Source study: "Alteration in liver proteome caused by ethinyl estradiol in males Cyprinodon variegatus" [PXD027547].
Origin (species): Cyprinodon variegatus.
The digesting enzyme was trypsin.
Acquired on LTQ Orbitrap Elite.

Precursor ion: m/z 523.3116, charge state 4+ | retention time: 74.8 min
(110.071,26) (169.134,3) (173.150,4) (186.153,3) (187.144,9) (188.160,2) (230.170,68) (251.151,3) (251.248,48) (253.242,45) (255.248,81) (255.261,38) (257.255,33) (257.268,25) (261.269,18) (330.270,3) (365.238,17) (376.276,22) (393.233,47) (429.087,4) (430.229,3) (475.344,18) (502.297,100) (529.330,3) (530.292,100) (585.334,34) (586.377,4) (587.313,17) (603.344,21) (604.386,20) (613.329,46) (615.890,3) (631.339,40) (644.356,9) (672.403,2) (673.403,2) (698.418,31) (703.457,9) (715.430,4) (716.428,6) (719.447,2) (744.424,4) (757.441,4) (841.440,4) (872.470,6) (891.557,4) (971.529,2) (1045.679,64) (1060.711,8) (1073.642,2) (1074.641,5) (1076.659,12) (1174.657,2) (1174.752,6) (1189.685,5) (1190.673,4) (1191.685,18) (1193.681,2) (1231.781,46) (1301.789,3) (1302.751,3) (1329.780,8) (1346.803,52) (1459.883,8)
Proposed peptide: (tmt)-YHTIN(deam)GNK(tmt)VEVK(tmt)
Confidence in the match: fairly high, 95%
PTMs: a TMT 6/10/11-plex tag on the N-terminus, deamidation on N5, a TMT 6/10/11-plex tag on K8 and a TMT 6/10/11-plex tag on K12
Calculated monoisotopic mass: 2089.2140 Da
Precursor mass error: +1.6 ppm
Bonds covered: 11 of 11
Protein: RRM domain-containing protein (A0A3Q2DX40)
Measured neutral mass: 2089.217 Da
Order not shown by the fragments: none
Fragment ions: {"110.071": "Imm-H", "230.170": "intact tag", "365.238": "a1", "376.276": "y1", "393.233": "b1", "430.229": "b5++", "475.344": "y2", "502.297": "a2", "529.330": "internal GNK(tmt)", "530.292": "b2", "586.377": "y3-H2O", "603.344": "a3", "604.386": "y3", "613.329": "b3-H2O", "631.339": "b3", "644.356": "internal N(deam)GNK(tmt)", "703.457": "y4", "716.428": "a4", "744.424": "b4", "841.440": "b5-H2O", "1060.711": "y5", "1174.752": "y6", "1231.781": "y7", "1329.780": "y8-NH3", "1346.803": "y8", "1459.883": "y9"}